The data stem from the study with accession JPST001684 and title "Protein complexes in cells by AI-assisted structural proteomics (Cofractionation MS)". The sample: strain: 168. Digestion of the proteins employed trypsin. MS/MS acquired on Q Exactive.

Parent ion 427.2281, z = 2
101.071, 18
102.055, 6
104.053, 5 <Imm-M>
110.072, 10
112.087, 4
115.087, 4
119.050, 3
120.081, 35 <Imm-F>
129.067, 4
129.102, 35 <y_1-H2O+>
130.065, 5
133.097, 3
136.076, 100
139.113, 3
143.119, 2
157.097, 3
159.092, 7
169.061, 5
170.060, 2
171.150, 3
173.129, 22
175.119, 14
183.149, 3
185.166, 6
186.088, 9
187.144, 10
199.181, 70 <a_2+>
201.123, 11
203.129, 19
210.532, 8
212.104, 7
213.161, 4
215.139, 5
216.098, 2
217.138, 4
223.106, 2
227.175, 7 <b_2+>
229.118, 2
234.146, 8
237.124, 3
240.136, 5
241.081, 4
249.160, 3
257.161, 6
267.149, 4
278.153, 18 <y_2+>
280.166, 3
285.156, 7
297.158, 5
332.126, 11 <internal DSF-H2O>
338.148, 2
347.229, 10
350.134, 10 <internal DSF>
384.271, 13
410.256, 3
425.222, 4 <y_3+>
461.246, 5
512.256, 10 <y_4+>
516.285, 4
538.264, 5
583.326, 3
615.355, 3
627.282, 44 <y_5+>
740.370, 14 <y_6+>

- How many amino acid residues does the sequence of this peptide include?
  Length: 7 residues.

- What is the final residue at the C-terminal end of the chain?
  K (lysine).

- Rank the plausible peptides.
  LIDSFMK, probability 95%

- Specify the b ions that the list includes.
  b2.

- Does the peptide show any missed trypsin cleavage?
  Zero missed sites.